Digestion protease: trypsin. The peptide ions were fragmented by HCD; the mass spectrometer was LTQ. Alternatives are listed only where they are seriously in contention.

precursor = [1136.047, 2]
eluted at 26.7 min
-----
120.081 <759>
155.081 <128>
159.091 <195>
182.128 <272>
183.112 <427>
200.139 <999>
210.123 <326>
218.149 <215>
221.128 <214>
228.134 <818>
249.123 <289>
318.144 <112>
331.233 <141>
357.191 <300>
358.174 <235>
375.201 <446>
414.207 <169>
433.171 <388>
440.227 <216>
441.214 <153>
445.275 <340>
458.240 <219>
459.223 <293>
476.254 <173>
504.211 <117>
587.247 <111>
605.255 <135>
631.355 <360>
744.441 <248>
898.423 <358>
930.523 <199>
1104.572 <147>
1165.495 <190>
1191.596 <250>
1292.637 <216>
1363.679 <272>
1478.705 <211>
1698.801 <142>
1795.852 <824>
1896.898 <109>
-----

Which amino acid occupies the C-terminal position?
Lysine, K.

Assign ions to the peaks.
218.15 y2 +AK | 331.23 y3 +L | 445.28 y4 +N | 631.36 y5 +W | 744.44 y6 +L | 930.52 y7 +W | 1104.57 y8 +C[+71.0371] | 1191.60 y9 +S | 1292.64 y10 +T | 1363.68 y11 +A | 1478.71 y12 +D | 1698.80 y14 +GY | 1795.85 y15 +P | 898.42 y15++ | 1896.90 y16 +T | 228.13 b2 +QV | 375.20 b3 +F | 476.25 b4 +T | 210.12 b2-H2O | 357.19 b3-H2O | 358.17 b3-NH3 | 458.24 b4-H2O | 459.22 b4-NH3 | 200.14 a2 | 155.08 internal PG | 221.13 internal FT-CO | 249.12 internal FT | 318.14 internal PGY | 433.17 internal PGYD | 504.21 internal PGYDA | 605.26 internal PGYDAT | 120.08 imm(F) | 159.09 imm(W)

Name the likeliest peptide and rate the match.
1. QVFTPGYDATSC[+71.0371]WLWNLAK - 90%

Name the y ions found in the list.
y2, y3, y4, y5, y6, y7, y8, y9, y10, y11, y12, y14, y15 and y16.

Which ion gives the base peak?
m/z: 200.139 | Ion: a2 | Description: the first 2 residues (QV), charge 1+, minus CO

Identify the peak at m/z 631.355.
Ion y5 is the peak at m/z 631.355: the last 5 residues (WNLAK), charge 1+.